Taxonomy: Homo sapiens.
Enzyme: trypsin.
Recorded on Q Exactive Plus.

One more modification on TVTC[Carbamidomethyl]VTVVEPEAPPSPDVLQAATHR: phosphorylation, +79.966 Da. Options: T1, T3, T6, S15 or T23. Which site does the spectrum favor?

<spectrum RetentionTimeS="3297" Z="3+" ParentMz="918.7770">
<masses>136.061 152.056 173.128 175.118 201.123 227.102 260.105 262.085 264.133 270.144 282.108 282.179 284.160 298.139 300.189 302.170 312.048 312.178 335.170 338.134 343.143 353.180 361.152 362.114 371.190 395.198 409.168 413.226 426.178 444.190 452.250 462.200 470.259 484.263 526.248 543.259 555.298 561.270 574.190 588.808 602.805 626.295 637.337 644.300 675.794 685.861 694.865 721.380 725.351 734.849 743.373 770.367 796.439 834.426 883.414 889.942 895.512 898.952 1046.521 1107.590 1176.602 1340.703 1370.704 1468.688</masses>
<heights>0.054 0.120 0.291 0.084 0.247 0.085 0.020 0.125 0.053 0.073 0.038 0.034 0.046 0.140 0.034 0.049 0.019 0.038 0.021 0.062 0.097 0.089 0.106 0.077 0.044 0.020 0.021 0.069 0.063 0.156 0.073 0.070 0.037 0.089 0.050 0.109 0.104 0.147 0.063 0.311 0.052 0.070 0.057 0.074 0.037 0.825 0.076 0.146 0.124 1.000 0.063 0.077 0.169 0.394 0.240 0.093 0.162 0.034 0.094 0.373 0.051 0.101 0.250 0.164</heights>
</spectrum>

Supporting ion data: y7 at 796.439, y8 at 895.512 and y10 at 1107.590. Fit: S15, not T23. The ion evidence from y13^2 at 734.849, y16^2 at 883.414 and y13 at 1468.688 matches a modified S15 and not a modification on T6. Fits S15, not T3: y13^2 at 734.849, y16^2 at 883.414 and y13 at 1468.688. Site: S15. Peptide: TVTC[Carbamidomethyl]VTVVEPEAPPS[Phospho]PDVLQAATHR.

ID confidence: very high
Assigned peaks: 175.118 (y1) | 312.178 (y2) | 413.226 (y3) | 484.263 (y4) | 555.298 (y5) | 796.439 (y7) | 895.512 (y8) | 1107.590 (y10) | 1468.688 (y13) | 734.849 (y13^2) | 770.367 (y14^2) | 883.414 (y16^2) | 201.123 (b2) | 302.170 (b3) | 462.200 (b4) | 561.270 (b5) | 1176.602 (y11-H3PO4) | 588.808 (y11-H3PO4^2) | 637.337 (y12-H3PO4^2) | 1370.704 (y13-H3PO4) | 685.861 (y13-H3PO4^2) | 721.380 (y14-H3PO4^2) | 834.426 (y16-H3PO4^2) | 898.952 (y17-H3PO4^2) | 284.160 (b3-H2O) | 444.190 (b4-H2O) | 543.259 (b5-H2O) | 644.300 (b6-H2O) | 743.373 (b7-H2O) | 173.128 (a2) | 227.102 (EP internal) | 260.105 (C[Carbamidomethyl]V internal) | 262.085 (TC[Carbamidomethyl] internal) | 282.179 (VTV-H2O internal) | 298.139 (PEA internal) | 300.189 (VTV internal) | 343.143 (VTC[Carbamidomethyl]-H2O internal) | 361.152 (VTC[Carbamidomethyl] internal) | 574.190 (PPS[Phospho]PD internal)